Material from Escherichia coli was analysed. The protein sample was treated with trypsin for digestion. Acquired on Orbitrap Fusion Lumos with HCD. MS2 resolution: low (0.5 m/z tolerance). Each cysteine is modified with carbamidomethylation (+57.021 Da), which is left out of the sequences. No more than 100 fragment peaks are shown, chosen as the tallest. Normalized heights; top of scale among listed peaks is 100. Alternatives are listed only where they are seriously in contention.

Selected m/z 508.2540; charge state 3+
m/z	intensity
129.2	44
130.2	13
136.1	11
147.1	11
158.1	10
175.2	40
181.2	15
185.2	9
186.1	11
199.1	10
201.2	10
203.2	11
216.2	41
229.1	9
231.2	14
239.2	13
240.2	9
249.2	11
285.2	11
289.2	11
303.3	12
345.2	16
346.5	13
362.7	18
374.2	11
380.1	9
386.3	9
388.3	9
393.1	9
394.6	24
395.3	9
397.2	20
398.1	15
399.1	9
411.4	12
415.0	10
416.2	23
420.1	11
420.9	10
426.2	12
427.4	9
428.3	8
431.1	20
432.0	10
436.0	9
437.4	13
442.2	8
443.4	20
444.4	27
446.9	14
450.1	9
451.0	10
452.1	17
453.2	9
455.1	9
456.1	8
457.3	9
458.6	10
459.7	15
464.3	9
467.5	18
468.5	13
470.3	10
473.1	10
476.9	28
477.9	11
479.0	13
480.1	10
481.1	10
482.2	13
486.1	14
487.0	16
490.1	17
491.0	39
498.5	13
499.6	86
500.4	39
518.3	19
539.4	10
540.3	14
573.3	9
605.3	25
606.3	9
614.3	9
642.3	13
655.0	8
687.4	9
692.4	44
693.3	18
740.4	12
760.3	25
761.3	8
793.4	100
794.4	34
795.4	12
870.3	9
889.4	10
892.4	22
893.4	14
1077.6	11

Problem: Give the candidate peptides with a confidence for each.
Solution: SQTENAVTSSSGAKR (99%)

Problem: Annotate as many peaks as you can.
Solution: 793.4 [y8] | 692.4 [y7] | 216.2 [b2 or y4²⁺] | 175.2 [y1] | 794.4 [y8+i] | 605.3 [y6] | 416.2 [b8²⁺] | 892.4 [y9] | 518.3 [y5] | 693.3 [y7+i] | 459.7 [b9²⁺] | 893.4 [y9+i] | 446.9 [y9²⁺] | 482.2 [y10²⁺] | 303.3 [y2 or y6²⁺] | 285.2 [y2-H2O] | 1077.6 [y11] | 374.2 [y3] | 539.4 [y11²⁺] | 199.1 [b2-NH3] | 158.1 [y1-NH3] | 614.3 [b6-NH3] | 606.3 [y6+i]

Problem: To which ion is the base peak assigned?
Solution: The annotation at m/z 793.4 is y8, which stands for the last 8 residues (TSSSGAKR), charge 1+.

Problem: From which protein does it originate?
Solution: Replication regulatory protein repA2 (repA2, Q7BSX2), residues 2 to 16.

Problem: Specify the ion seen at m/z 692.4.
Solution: m/z 692.4 is due to y7, that is, the last 7 residues (SSSGAKR), charge 1+.